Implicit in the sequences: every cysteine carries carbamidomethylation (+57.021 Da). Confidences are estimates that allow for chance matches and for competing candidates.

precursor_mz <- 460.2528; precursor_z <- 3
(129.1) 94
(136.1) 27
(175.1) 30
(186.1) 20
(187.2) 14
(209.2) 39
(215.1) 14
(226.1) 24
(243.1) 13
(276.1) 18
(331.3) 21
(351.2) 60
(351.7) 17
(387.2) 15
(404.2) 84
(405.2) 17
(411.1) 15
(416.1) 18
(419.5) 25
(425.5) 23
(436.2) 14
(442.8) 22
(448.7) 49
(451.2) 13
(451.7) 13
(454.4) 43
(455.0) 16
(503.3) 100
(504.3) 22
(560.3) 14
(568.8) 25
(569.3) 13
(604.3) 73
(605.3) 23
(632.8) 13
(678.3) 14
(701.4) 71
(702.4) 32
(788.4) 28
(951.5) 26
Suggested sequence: NKGKYSPTVQTR, probability 0.99
Elemental formula: C59H99N19O19 | Calculated monoisotopic mass: 1377.7365 Da | Protein match: Periplakin (PPL, O60437) | Position in protein: 9-20 | Species: Homo sapiens | Measured neutral mass: 1377.737 Da | Order taken from the database: G3-K4
Peak identities:
(129.1) 94 = ?
(136.1) 27 = Imm-Y
(175.1) 30 = y1
(186.1) 20 = ?
(187.2) 14 = ?
(209.2) 39 = ?
(215.1) 14 = a2
(226.1) 24 = b2-NH3
(243.1) 13 = b2
(276.1) 18 = y2
(331.3) 21 = ?
(351.2) 60 = y6++
(351.7) 17 = ?
(387.2) 15 = y3-NH3
(404.2) 84 = y3
(405.2) 17 = y3 13C
(411.1) 15 = ?
(416.1) 18 = ?
(419.5) 25 = ?
(425.5) 23 = ?
(436.2) 14 = ?
(442.8) 22 = ?
(448.7) 49 = ?
(451.2) 13 = ?
(451.7) 13 = ?
(454.4) 43 = parent-H2O+++
(455.0) 16 = ?
(503.3) 100 = y4
(504.3) 22 = y4 13C
(560.3) 14 = ?
(568.8) 25 = y10++
(569.3) 13 = ?
(604.3) 73 = y5
(605.3) 23 = y5 13C
(632.8) 13 = y11++
(678.3) 14 = b6
(701.4) 71 = y6
(702.4) 32 = y6 13C
(788.4) 28 = y7
(951.5) 26 = y8

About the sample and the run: Species of origin: Homo sapiens. Sample details: material: cervical cytology cells (ThinPrep liquid-based sample); method: Orbitrap Fusion Lumos, DDA. Digestion: trypsin. Low-resolution MS/MS; allow 0.5 m/z on fragment masses.